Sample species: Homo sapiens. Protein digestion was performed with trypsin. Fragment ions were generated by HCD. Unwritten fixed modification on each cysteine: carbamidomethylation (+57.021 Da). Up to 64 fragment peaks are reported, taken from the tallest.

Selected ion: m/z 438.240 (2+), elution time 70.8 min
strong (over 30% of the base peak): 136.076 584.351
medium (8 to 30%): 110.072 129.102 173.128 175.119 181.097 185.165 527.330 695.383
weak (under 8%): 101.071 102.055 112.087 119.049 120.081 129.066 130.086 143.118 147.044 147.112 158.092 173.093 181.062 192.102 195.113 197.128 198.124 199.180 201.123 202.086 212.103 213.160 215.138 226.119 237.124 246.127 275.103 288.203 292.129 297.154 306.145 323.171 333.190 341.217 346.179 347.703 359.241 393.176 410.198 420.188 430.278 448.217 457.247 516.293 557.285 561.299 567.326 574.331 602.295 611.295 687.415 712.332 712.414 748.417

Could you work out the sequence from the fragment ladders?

Charge 2+ and m/z 438.240 put the neutral mass of the precursor at 874.465 Da.

The y-ion series, read from the C-terminus, with a start of 19.018 (water plus a proton):
y1 175.119: +156.101 = R
y2 288.203: +113.084 = L/I
y3 359.241: +71.038 = A
y4 430.278: +71.037 = A
y5 527.330: +97.052 = P
y6 584.351: +57.021 = G
y7 712.414: +128.063 = Q
Gap from the last y ion to MH+: 163.06 = Y

So the match is YQGPAALR, and its mass works out to 874.466 Da. The steps do not tell L from I, so the letters chosen there are not shown by the ladders.

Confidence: almost certain
Peak labels:
  101.071 Imm-Q
  112.087 Imm-R-NH3
  136.076 Imm-Y
  158.092 y1-NH3
  175.119 y1
  226.119 int(GPA)
  275.103 b2-NH3
  288.203 y2
  292.129 b2
  297.154 int(GPAA)
  359.241 y3
  430.278 y4
  527.330 y5
  567.326 y6-NH3
  584.351 y6
  695.383 y7-NH3
  712.414 y7